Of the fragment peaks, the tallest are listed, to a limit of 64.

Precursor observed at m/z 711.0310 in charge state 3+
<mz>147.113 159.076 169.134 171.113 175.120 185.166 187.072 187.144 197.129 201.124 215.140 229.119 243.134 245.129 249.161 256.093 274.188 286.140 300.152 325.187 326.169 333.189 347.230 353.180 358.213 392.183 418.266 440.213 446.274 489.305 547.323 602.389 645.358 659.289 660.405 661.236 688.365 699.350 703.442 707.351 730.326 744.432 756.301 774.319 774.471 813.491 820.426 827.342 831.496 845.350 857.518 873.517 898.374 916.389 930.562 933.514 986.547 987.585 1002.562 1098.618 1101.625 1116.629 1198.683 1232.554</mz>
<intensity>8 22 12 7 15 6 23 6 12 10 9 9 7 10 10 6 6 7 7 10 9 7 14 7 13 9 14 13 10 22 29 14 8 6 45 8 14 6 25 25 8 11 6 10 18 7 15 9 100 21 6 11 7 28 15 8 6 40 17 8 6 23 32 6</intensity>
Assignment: DASEEELAAVEGVGATIAASLK
Confidence in the match: 0.99
PTMs: none
Formula: C90H151N23O36
Calculated monoisotopic mass: 2130.0692 Da
Mass error: +0.9 ppm
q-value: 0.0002
From protein: DNA ligase (ligA, A0ABY3YZN0)
Location: 593-614
Taxon: Streptomyces rimosus
Measured neutral mass: 2130.071 Da
Stretches of unproven order: D1-A2, S3-E6, S20-L21
Ions assigned: 147.113 y1 | 159.076 a2 | 171.113 internal-AV | 187.072 b2 | 187.144 internal-TI-CO | 197.129 internal-TI-H2O | 201.124 y4-NH3 2+ | 215.140 internal-TI | 229.119 internal-VE | 243.134 internal-EL | 256.093 b3-H2O | 286.140 internal-VEG | 347.230 y3 | 418.266 y4 | 489.305 y5 | 602.389 y6 | 661.236 b6 | 703.442 y7 | 756.301 b7-H2O | 774.319 b7 | 774.471 y8 | 813.491 y9-H2O | 827.342 b8-H2O | 831.496 y9 | 845.350 b8 | 898.374 b9-H2O | 916.389 b9 | 930.562 y10 | 987.585 y11 | 1098.618 y12-H2O | 1116.629 y12 | 1198.683 y13-NH3

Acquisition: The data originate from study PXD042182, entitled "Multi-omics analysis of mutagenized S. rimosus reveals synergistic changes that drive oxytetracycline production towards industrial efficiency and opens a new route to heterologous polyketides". This one is from Streptomyces rimosus subsp. rimosus. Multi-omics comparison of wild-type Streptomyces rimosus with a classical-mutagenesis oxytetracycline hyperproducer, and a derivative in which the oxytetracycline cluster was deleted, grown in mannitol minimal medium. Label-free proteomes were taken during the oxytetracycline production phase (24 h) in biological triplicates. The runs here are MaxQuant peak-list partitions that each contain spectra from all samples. Sample details: material: cells. The proteins had been digested by trypsin. Instrument: Q Exactive HF. Charge deconvolution was applied to those fragments whose charge was readable.